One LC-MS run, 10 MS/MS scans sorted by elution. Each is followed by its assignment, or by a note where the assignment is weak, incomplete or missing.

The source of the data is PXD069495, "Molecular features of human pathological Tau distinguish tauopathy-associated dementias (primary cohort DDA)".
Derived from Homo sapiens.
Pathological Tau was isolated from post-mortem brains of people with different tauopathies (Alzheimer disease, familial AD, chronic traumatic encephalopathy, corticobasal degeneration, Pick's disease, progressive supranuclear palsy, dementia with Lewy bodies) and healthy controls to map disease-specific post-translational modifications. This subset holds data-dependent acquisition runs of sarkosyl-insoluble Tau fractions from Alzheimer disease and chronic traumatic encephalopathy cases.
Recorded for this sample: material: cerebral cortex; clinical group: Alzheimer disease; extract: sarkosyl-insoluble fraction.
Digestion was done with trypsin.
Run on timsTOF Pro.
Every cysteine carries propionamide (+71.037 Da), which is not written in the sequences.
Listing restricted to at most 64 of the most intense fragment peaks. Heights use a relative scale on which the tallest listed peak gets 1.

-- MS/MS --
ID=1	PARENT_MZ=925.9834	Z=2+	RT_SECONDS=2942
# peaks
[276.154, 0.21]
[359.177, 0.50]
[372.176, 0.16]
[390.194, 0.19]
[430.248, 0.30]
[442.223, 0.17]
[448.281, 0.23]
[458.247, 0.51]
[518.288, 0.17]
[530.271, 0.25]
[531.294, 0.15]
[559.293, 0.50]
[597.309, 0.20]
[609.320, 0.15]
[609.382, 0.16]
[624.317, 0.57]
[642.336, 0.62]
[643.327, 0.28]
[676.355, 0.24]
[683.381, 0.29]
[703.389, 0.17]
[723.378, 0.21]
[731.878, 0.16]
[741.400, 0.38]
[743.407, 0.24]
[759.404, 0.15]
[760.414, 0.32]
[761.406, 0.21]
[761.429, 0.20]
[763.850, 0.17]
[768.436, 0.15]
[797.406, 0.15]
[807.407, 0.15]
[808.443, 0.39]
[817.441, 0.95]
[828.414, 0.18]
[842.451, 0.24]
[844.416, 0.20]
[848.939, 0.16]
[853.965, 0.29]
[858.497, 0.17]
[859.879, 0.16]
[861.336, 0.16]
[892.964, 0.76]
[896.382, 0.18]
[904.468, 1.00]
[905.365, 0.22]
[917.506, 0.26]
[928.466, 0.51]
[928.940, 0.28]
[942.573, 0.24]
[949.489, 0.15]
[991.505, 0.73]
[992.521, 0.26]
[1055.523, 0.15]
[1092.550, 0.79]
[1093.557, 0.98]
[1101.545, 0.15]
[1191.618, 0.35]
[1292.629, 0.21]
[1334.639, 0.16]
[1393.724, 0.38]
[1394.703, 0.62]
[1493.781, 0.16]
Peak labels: 448.281 y4 | 760.414 y7 | 817.441 y8 | 904.468 y9 | 991.505 y10 | 1092.550 y11 | 1191.618 y12 | 1393.724 y14 | 359.177 b3 | 458.247 b4 | 559.293 b5 | 759.404 b7 | 743.407 y7-NH3 | 642.336 b6-H2O | 741.400 b7-H2O | 842.451 b8-H2O | 430.248 a4 | 531.294 a5 | 1093.557 y11 iso1
Assignment: ACLVTTVTSSGPSQSTIK
Probability correct: 99%
Molecular formula: C77H135N21O29S | Precursor neutral mass: 1849.952 Da

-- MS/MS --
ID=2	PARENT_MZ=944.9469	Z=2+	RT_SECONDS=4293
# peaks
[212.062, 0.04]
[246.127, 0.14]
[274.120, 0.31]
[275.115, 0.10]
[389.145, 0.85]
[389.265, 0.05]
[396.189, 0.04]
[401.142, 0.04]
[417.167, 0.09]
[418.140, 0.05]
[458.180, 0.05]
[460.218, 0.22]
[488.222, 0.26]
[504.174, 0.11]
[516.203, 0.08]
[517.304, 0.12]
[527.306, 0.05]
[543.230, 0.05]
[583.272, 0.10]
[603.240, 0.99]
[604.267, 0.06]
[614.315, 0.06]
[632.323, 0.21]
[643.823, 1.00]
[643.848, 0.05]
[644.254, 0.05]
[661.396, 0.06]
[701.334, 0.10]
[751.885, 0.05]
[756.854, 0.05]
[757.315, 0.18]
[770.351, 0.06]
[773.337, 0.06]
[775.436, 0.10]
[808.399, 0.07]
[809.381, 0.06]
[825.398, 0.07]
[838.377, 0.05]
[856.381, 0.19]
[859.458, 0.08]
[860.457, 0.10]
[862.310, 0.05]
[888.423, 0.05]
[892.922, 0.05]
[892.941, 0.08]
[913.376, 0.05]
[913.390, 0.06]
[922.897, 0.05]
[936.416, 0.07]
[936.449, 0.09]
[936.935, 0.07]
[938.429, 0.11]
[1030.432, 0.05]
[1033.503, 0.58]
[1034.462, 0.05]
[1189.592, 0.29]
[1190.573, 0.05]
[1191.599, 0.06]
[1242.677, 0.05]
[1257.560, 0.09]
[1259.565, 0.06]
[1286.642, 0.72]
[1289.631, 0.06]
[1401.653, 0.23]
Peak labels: 517.304 y4 | 632.323 y5 | 859.458 y7 | 1033.503 y8 | 1189.592 y10 | 1286.642 y11 | 643.823 y11 2+ | 1401.653 y12 | 701.334 y12 2+ | 808.399 y14 2+ | 274.120 b2 | 389.145 b3 | 488.222 b4 | 603.240 b5 | 757.315 b7 | 856.381 b8 | 1030.432 b9 | 1257.560 b11 | 614.315 y5-H2O | 892.922 y15-NH3 2+ | 838.377 b8-H2O | 246.127 a2 | 460.218 a4 | 936.416 p-NH3 2+
Assignment: SWDVDPGVCNLDEQLK
Probability correct: 99%
Molecular formula: C81H125N21O29S | Precursor neutral mass: 1887.879 Da

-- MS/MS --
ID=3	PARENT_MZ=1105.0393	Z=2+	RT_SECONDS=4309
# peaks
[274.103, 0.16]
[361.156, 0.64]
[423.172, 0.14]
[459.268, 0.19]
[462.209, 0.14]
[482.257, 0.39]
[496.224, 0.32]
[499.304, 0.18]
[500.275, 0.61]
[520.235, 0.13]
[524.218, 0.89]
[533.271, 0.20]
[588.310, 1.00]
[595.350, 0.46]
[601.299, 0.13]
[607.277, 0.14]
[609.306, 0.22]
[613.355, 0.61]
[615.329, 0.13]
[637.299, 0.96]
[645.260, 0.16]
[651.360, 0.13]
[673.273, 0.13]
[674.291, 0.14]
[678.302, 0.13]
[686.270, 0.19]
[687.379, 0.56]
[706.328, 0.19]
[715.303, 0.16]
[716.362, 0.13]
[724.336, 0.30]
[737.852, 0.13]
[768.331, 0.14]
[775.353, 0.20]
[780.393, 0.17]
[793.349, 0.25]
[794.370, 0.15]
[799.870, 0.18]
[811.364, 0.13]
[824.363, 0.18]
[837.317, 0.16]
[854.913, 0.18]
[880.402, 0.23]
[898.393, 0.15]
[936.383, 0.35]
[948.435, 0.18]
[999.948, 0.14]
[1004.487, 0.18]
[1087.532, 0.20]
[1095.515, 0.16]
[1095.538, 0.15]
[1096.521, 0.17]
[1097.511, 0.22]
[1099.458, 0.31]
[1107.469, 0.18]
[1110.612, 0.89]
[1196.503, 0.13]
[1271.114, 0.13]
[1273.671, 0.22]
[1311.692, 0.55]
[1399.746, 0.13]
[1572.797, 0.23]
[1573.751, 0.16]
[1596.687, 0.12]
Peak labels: 459.268 y4 | 588.310 y5 | 687.379 y6 | 1311.692 y12 | 1572.797 y15 | 361.156 b3 | 524.218 b4 | 637.299 b5 | 724.336 b6 | 811.364 b7 | 898.393 b8 | 706.328 b6-H2O | 793.349 b7-H2O | 496.224 a4 | 609.306 a5 | 1096.521 p-NH3 2+
Assignment: SCVYISSSPDEVALVEGVQR
Probability correct: 90%
Molecular formula: C94H153N25O34S | Precursor neutral mass: 2208.064 Da

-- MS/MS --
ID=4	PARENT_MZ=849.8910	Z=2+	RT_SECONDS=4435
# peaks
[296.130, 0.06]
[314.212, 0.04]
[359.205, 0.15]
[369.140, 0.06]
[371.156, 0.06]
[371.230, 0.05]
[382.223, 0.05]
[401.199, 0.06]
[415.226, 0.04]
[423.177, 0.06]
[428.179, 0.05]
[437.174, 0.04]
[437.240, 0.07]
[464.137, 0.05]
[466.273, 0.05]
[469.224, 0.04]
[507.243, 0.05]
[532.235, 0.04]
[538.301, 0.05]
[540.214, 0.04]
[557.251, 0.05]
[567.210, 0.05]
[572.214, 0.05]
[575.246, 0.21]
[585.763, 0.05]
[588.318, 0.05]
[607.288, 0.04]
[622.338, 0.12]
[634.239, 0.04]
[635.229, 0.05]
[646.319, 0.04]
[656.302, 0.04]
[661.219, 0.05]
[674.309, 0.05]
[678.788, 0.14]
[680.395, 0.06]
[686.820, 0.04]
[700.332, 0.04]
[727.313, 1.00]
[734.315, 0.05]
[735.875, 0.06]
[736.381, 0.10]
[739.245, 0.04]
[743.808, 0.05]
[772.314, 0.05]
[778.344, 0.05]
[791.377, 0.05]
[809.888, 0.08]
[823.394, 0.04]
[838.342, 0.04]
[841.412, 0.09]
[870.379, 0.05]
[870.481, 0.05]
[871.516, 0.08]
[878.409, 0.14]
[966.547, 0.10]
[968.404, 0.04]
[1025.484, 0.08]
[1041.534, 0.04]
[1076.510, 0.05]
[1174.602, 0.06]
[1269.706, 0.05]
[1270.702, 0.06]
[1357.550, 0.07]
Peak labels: 791.377 y7 | 878.409 y8 | 1025.484 y9 | 371.156 b4 | 428.179 b5 | 575.246 b6 | 674.309 b7 | 656.302 b7-H2O | 646.319 a7
Assignment: DPGTGFVFSCLSGQGR
Probability correct: 90%
Molecular formula: C73H111N21O24S | Precursor neutral mass: 1697.767 Da

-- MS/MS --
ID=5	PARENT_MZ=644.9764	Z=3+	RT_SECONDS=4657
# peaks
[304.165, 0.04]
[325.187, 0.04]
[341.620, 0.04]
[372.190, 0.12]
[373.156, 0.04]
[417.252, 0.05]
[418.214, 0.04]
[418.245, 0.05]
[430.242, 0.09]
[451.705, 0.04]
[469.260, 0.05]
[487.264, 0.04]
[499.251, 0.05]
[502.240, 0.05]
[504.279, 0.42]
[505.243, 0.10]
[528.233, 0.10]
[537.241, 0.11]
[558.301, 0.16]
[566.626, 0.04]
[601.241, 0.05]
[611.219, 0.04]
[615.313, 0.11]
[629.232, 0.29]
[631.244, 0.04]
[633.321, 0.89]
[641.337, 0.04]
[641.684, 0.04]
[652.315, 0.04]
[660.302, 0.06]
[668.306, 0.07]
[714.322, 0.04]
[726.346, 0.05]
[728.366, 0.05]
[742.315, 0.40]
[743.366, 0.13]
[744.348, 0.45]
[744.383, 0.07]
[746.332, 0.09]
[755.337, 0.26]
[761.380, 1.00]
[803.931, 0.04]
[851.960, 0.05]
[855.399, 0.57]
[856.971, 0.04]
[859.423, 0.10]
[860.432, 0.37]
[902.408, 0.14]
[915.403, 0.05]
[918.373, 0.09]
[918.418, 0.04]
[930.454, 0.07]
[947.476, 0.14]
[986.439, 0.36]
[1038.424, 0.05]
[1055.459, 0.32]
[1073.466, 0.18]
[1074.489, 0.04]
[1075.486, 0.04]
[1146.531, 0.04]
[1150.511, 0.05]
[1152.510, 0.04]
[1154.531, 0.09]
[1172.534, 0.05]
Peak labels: 418.214 y3 | 505.243 y4 | 668.306 y5 | 755.337 y6 | 902.408 y7 | 451.705 y7 2+ | 660.302 b6 | 918.373 b8 | 499.251 y8-H2O 2+
Assignment: GDPQVYEELFSYSCPK
Probability correct: 90%
Molecular formula: C87H125N19O29S | Precursor neutral mass: 1931.907 Da

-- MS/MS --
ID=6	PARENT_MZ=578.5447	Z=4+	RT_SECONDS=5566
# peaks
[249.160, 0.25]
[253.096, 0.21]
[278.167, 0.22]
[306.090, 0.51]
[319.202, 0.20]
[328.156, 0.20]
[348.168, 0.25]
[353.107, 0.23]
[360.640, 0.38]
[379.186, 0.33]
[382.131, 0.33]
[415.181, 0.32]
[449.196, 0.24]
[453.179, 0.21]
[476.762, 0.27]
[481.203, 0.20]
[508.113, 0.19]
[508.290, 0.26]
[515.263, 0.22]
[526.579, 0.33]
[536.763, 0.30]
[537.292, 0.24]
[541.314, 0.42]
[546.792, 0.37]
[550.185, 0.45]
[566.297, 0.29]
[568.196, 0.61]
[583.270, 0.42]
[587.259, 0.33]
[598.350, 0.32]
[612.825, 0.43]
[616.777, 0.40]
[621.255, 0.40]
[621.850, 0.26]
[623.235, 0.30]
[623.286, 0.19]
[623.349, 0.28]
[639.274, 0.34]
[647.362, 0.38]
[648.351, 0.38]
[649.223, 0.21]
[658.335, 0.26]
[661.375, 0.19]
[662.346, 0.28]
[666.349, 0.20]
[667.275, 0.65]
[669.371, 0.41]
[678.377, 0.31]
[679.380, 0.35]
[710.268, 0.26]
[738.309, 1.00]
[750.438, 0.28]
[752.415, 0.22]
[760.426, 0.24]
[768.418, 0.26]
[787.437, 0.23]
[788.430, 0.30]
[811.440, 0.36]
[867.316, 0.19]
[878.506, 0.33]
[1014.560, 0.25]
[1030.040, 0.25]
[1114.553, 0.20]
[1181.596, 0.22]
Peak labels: 1014.560 y10 | 621.850 y12 2+ | 678.377 y13 2+ | 787.437 y15 2+ | 453.179 b4 | 568.196 b5 | 667.275 b6 | 738.309 b7 | 612.825 y12-H2O 2+ | 669.371 y13-H2O 2+ | 550.185 b5-H2O | 639.274 a6 | 415.181 EDVA internal | 481.203 HEDV internal
Assignment: EGHEDVAAFLLDHGASLSITTK
Probability correct: 90%
Molecular formula: C101H159N27O35 | Precursor neutral mass: 2310.150 Da

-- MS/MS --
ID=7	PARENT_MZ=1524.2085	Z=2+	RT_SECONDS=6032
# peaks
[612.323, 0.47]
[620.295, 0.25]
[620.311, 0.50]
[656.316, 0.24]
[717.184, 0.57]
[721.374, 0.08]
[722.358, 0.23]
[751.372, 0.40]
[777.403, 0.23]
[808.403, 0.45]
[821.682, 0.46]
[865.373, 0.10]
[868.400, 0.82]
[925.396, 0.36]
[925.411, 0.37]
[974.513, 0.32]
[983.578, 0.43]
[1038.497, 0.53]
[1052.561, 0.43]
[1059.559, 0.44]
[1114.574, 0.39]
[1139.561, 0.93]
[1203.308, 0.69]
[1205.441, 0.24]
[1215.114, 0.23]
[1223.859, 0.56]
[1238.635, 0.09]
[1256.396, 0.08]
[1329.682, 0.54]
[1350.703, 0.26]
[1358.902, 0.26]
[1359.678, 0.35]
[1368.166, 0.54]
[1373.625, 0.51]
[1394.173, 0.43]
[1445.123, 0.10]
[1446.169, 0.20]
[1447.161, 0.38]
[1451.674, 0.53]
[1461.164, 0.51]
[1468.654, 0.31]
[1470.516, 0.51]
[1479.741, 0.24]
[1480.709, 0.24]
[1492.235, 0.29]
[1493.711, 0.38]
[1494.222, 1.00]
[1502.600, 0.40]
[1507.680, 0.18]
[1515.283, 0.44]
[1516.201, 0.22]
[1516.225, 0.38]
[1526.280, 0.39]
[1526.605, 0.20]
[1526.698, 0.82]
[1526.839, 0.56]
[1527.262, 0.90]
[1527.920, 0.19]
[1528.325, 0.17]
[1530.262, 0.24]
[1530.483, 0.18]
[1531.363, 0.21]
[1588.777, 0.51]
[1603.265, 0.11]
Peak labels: 620.311 y6 | 868.400 y8 | 925.411 y9 | 1038.497 y10 | 1446.169 y26 2+ | 1114.574 b10 | 722.358 b7-H2O | 1492.235 p-CH4SO 2+
Assignment: GVFHGIENFINEASYMSILGM[Oxidation]TPGFGDK
Probability correct: 60%
Precursor neutral mass: 3046.402 Da

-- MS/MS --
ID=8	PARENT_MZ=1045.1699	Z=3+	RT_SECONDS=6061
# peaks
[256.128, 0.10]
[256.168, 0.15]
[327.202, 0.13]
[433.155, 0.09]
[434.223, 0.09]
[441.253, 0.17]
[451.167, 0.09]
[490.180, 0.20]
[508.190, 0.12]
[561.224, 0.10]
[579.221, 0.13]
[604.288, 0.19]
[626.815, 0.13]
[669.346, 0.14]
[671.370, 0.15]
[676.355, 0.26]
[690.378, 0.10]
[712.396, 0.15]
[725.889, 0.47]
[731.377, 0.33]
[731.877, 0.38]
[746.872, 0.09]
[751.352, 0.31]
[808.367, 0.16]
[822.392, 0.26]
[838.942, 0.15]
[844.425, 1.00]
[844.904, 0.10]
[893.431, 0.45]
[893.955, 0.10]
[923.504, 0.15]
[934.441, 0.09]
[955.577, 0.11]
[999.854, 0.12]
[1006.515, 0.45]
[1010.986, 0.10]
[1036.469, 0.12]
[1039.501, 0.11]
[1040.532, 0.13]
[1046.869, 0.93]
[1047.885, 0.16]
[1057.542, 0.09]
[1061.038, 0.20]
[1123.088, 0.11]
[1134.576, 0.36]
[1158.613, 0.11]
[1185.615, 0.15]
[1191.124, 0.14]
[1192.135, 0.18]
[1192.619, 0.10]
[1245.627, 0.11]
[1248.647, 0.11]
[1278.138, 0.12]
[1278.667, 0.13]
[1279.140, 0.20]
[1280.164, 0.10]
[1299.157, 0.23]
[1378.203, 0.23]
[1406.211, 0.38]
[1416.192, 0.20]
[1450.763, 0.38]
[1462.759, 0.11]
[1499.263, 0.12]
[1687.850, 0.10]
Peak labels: 1185.615 y10 | 671.370 y11 2+ | 923.504 y15 2+ | 1061.038 y17 2+ | 1134.576 y18 2+ | 1191.124 y19 2+ | 1278.138 y20 2+ | 451.167 b3 | 508.190 b4 | 579.221 b5 | 433.155 b3-H2O | 490.180 b4-H2O | 561.224 b5-H2O | 1039.501 p-NH3 3+
Assignment: ECFGACLFTCYDLLRPDVVLETAWR
Probability correct: 90%
Molecular formula: C141H213N35O40S3 | Precursor neutral mass: 3132.488 Da

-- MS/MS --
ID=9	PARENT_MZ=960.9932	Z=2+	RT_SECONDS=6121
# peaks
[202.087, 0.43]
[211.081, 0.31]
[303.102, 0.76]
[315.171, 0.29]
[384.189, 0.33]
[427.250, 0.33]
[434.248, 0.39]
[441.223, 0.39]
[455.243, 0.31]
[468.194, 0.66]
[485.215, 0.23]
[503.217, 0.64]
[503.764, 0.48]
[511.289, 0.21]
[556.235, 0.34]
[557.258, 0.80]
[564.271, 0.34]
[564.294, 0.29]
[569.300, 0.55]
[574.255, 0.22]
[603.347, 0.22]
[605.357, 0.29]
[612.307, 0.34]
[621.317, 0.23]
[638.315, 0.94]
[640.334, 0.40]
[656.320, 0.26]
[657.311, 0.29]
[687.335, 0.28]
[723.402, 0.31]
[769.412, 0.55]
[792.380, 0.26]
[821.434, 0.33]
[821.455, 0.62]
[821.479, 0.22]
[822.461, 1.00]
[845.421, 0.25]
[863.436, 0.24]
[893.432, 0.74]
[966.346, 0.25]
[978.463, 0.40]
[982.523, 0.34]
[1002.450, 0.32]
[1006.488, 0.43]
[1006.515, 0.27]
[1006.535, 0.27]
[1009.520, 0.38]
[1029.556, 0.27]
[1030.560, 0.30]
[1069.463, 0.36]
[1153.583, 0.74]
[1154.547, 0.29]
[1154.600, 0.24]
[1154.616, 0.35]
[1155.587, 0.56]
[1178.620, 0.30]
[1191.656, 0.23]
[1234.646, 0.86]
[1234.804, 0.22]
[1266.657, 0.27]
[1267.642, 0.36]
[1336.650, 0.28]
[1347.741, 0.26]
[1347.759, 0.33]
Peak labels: 603.347 y5 | 821.455 y7 | 1234.646 y11 | 1347.741 y12 | 303.102 b2 | 503.217 b4 | 574.255 b5 | 687.335 b6 | 1030.560 y9-H2O
Assignment: [Acetyl]-MELSAIGEQVFAVESIR
Probability correct: 90%
Molecular formula: C84H137N21O28S | Precursor neutral mass: 1919.972 Da

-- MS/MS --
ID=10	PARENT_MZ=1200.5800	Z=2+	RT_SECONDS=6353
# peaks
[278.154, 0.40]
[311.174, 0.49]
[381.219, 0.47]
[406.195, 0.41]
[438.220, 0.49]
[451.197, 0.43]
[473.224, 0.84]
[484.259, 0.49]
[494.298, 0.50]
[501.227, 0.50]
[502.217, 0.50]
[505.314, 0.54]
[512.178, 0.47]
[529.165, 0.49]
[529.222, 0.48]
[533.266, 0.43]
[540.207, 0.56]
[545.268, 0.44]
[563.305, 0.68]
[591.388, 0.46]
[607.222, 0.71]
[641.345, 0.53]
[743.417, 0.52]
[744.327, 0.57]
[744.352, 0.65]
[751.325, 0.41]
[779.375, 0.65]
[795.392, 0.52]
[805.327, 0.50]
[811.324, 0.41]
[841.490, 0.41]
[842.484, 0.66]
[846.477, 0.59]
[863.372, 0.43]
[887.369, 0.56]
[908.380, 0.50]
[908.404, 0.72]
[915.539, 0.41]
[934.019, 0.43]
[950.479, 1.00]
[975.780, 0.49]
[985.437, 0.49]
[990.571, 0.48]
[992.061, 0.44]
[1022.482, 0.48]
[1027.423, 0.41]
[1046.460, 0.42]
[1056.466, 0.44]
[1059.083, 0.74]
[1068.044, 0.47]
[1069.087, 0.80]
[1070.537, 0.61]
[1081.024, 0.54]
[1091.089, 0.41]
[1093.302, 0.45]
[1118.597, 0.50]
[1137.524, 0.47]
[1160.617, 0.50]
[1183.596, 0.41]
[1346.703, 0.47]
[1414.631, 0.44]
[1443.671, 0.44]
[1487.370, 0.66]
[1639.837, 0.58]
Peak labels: 381.219 y3 | 494.298 y4 | 841.490 y7 | 1639.837 y13 | 950.479 y15 2+ | 501.227 b4 | 908.404 b7 | 1070.537 y17-H2O 2+ | 473.224 a4
Assignment: EIEEPYFFLDEFVTFLFSK
Probability correct: 90%
Molecular formula: C119H162N20O33 | Precursor neutral mass: 2399.145 Da